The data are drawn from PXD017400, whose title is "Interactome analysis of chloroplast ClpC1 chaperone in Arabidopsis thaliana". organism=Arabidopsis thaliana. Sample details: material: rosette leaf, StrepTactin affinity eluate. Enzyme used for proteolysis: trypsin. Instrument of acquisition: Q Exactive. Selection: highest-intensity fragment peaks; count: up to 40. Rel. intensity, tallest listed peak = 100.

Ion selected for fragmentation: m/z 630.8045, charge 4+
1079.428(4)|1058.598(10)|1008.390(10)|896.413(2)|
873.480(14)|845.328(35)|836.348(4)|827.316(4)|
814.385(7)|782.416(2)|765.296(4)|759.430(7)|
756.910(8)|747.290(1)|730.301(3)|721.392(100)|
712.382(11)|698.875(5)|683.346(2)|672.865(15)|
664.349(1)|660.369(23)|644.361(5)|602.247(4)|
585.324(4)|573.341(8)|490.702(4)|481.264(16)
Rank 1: DQKGGDEDYAPGTQK(cam)NVSGEVIR
Probability correct: 90%
Modified residues: carbamidomethylation on K15
Molecular formula: C104H166N32O41
Theoretical neutral mass: 2519.1888 Da
Precursor error: +0.0 ppm
Share of listed intensity explained: 88%
Backbone bonds with an ion: 11 of 22
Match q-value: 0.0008
Measured neutral mass: 2519.189 Da
Order not fixed by the main ion series: D1-E7, T13-Q14, G19-R23
Marked peaks: {"481.26": "y13(3+)", "573.34": "y5", "644.36": "y11(2+)", "660.37": "y6", "664.35": "y12-17(2+)", "672.87": "y12(2+)", "683.35": "int(PGTQK(cam)N)", "712.38": "y13-18(2+)", "721.39": "y13(2+)", "730.30": "b7", "756.91": "y14(2+)", "759.43": "y7", "827.32": "b8-18", "845.33": "b8", "873.48": "y8", "1008.39": "b9", "1058.60": "y9", "1079.43": "b10"}